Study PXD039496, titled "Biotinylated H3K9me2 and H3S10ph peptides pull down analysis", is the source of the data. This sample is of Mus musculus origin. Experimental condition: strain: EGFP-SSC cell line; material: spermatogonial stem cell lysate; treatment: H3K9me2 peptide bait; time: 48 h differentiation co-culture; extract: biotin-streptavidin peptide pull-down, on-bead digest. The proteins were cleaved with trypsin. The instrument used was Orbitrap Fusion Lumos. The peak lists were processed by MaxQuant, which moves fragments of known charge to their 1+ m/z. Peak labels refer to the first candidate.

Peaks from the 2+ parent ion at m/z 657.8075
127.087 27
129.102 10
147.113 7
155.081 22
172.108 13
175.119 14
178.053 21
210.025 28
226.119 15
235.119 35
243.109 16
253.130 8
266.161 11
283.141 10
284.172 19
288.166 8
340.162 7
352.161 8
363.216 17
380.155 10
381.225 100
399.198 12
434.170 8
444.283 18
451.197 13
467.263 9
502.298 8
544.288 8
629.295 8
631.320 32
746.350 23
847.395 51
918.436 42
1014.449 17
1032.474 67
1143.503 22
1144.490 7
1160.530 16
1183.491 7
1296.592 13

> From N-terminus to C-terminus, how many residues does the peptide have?
The peptide has 12 residues.

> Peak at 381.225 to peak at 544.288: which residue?
Gap 163.063: tyrosine (Y), residue mass 163.063.

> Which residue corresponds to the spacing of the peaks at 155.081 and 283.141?
The spacing of 128.060 matches glutamine (Q), whose residue mass is 128.059.

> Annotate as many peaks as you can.
147.113 -> y1, 284.172 -> y2, 381.225 -> y3, 544.288 -> y4, 631.320 -> y5, 746.350 -> y6, 847.395 -> y7, 918.436 -> y8, 1032.474 -> y9, 1160.530 -> y10, 629.295 -> y11²⁺, 155.081 -> b2, 283.141 -> b3, 129.102 -> y1-H2O, 266.161 -> y2-H2O, 363.216 -> y3-H2O, 1143.503 -> y10-NH3, 380.155 -> b4-NH3, 451.197 -> b5-NH3, 127.087 -> a2, 226.119 -> internal PQ, 235.119 -> internal PH, 243.109 -> internal QN, 340.162 -> internal PQN

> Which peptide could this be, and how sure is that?
GPQNATDSYPHK [confident, 99%]

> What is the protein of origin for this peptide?
Pleiotropic regulator 1 (Plrg1, Q922V4), residues 69 to 80.

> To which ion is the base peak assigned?
The peak at m/z 381.225 is the ion y3, which here means the last 3 residues (PHK), charge 1+.